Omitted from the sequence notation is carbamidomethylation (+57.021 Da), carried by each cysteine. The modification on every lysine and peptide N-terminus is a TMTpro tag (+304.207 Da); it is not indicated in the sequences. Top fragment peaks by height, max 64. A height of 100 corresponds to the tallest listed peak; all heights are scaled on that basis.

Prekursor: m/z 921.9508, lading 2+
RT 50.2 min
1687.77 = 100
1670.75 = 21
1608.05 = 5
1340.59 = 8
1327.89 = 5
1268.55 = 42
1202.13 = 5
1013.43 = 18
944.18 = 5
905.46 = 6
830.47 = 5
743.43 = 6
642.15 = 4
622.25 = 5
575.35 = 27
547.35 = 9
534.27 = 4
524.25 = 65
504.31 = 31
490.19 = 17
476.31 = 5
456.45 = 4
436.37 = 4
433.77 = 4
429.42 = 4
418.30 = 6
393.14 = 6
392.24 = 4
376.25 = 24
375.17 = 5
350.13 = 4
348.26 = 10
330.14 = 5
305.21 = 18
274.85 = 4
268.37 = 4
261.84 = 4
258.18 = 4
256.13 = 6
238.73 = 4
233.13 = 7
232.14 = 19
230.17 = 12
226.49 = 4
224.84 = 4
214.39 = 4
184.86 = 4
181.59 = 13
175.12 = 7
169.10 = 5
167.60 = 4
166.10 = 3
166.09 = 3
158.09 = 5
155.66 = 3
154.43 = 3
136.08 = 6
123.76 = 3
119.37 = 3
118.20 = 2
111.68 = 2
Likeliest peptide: AQAPASPYNDYEGR
Confidence: 99%
Next best: -
Formula: C74[13C]7H120N20[15N]2O27
Monoisotopic mass: 1841.8869 Da
Intensity explained: 55%
Backbone bonds with an ion: 8 of 13
From protein: Retinoic acid-induced protein 3 (Gprc5a, Q8BHL4)
Organism: Mus musculus
Neutral mass: 1841.887 Da
Residues the ladder does not order: P4-A5, P7-D10, Y11-E12
Explained peaks: 524.25 = y4 | 1268.55 = y11 | 504.31 = b2 | 575.35 = b3 | 376.25 = b1 | 232.14 = y2 | 305.21 = whole tag | 1013.43 = y8 | 490.19 = PYND internal | 348.26 = a1 | 547.35 = a3 | 175.12 = y1 | 256.13 = PAS internal | 136.08 = Y immonium | 393.14 = YND internal | 743.43 = b5 | 830.47 = b6 | 169.10 = AP internal | 158.09 = y1-NH3 | 375.17 = PYN internal | 476.31 = a2 | 622.25 = y5-NH3 | 350.13 = YEG internal

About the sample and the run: Material from Mus musculus was analysed. The sample: material: chondrocytes; extract: total protein (unenriched); fraction: 04. Protease used: trypsin. For these measurements the instrument was Orbitrap Fusion Lumos.